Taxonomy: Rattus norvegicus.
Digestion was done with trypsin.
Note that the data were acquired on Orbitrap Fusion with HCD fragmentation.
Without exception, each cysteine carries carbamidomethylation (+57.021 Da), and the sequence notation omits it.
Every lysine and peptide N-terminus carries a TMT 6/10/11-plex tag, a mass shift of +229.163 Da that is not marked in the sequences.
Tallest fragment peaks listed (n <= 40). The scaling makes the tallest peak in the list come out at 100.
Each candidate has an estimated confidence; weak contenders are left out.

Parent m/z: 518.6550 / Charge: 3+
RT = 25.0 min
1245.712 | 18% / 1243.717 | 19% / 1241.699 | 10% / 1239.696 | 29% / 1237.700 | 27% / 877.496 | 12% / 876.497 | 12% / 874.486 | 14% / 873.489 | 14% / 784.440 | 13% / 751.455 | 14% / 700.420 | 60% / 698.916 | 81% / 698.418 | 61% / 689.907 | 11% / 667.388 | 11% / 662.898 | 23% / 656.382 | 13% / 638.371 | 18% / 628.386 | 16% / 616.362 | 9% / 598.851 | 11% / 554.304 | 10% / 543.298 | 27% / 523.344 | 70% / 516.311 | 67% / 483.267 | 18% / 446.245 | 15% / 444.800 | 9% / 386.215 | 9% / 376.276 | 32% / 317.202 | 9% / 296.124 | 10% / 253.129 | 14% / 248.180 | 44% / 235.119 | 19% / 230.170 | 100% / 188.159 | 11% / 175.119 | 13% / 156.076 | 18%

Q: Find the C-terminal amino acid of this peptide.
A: That is lysine (K).

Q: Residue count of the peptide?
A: 7 amino acid residues.

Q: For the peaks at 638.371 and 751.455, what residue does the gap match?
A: The separation is 113.084, consistent with leucine or isoleucine (L/I) at residue mass 113.084.

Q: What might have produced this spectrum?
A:
* SEKLDFK, high, 99%

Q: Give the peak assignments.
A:
mz,ion
230.170,cleaved tag
317.202,b1
376.276,y1
446.245,b2
516.311,b5(2+)
523.344,y2
638.371,y3
751.455,y4

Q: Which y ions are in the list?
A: y1, y2, y3 and y4.